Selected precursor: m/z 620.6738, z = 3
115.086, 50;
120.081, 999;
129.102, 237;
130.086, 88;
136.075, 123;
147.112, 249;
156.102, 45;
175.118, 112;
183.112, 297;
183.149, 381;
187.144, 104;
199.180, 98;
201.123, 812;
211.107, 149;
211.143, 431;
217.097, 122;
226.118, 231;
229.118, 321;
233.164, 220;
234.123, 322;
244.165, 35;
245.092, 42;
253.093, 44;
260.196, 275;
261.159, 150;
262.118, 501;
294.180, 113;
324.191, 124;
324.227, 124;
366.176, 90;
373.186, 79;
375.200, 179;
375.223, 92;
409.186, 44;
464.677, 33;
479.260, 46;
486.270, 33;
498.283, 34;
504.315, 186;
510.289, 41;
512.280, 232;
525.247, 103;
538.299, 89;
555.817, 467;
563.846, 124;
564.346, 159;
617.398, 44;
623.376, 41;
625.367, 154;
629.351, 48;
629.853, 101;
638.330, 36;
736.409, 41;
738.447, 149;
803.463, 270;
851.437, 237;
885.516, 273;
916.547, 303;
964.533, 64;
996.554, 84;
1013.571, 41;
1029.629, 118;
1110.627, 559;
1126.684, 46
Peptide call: EVLFNFPQFLLHDIK
Estimated probability: 0.99
Calculated monoisotopic mass: 1858.9982 Da; Intensity explained: 64%; Backbone bonds with an ion: 11 of 14; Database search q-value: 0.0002
Fragment annotation: 120.08 [imm(F)]; 129.10 [y1-H2O]; 130.09 [y1-NH3]; 147.11 [y1]; 201.12 [a2]; 211.11 [b2-H2O]; 226.12 [internal PQ]; 229.12 [b2]; 233.16 [internal LF-CO]; 234.12 [internal FN-CO]; 253.09 [internal HD]; 260.20 [y2]; 261.16 [internal LF]; 262.12 [internal FN]; 324.19 [b3-H2O]; 366.18 [internal LHD]; 373.19 [internal FPQ]; 375.20 [internal LFN]; 375.22 [y3]; 409.19 [internal FNF]; 479.26 [internal LLHD]; 486.27 [internal PQFL]; 498.28 [y8-H2O++]; 512.28 [y4]; 555.82 [y9++]; 625.37 [y5]; 629.35 [y10++]; 736.41 [internal PQFLLH]; 738.45 [y6]; 885.52 [y7]; 996.55 [y8-NH3]; 1013.57 [y8]; 1110.63 [y9]

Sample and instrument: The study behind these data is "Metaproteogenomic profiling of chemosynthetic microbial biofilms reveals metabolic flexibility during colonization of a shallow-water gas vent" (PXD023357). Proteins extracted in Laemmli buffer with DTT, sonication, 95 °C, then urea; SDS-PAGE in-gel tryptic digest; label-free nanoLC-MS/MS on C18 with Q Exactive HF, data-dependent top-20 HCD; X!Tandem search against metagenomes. Recorded for this sample: organism: microbial mat metagenome (Epsilon- and Gammaproteobacteria); material: filamentous microbial biofilm; setting: shallow-water marine gas vent, about 3 m depth; extract: total protein, Laemmli buffer and urea, in-gel trypsin digest; method: label-free nanoLC-MS/MS, C18, Q Exactive HF, data-dependent acquisition. The digestion used trypsin.